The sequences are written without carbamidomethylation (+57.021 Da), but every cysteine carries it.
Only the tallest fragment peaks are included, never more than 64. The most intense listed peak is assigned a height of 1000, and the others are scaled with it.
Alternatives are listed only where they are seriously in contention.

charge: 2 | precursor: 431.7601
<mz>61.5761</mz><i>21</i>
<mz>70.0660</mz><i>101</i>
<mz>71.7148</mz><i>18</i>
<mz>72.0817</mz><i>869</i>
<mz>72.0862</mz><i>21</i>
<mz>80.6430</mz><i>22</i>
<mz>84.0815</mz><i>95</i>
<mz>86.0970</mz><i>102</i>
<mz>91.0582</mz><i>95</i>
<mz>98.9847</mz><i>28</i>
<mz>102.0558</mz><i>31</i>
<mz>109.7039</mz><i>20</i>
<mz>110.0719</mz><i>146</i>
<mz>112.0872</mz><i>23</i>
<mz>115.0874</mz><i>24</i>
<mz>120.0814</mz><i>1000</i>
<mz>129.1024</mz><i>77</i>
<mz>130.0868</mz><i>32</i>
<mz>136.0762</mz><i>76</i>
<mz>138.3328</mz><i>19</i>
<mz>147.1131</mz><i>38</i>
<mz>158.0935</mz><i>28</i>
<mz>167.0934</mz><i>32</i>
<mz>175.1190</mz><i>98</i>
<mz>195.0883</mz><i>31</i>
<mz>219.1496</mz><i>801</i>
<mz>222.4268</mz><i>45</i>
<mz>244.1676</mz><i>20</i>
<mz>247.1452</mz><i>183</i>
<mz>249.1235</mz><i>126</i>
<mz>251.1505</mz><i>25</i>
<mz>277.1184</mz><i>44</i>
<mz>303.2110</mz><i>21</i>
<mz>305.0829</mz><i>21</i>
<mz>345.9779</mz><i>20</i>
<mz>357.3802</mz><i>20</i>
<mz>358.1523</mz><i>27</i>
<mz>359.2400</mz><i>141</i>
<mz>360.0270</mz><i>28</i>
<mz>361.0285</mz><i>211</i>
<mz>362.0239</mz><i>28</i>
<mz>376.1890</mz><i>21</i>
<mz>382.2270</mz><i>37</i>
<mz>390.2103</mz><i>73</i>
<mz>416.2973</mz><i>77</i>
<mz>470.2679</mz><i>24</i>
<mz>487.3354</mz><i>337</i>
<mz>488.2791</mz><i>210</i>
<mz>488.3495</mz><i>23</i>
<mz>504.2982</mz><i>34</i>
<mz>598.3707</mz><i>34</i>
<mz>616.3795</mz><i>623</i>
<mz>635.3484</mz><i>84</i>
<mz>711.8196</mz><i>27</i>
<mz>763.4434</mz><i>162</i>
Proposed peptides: {"VFEALRK": 0.99}
Modified residues: none
Formula: C40H67N11O10
Monoisotopic mass: 861.5072 Da
Cleavages seen: 6 of 6
Species: Sordaria macrospora
Residues whose order the peaks leave open: none
Fragment ions: 72.08: V immonium | 84.08: K-17 immonium | 86.10: L/I immonium | 102.06: E immonium | 112.09: R-17 immonium | 120.08: F immonium | 129.10: y1-18 | 130.09: y1-17 | 147.11: y1 | 219.15: a2 | 244.17: y4^2 | 247.15: b2 | 249.12: FE-28 internal | 277.12: FE internal | 303.21: y2 | 376.19: b3 | 382.23: y6^2 | 416.30: y3 | 487.34: y4 | 598.37: y5-18 | 616.38: y5 | 763.44: y6

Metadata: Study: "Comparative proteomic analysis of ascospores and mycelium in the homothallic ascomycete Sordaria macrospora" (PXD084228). Sample organism: Sordaria macrospora. The sample: genotype: wild type; medium: SWG medium. Protease: trypsin. Fragment spectra were generated by HCD and measured on Q Exactive HF.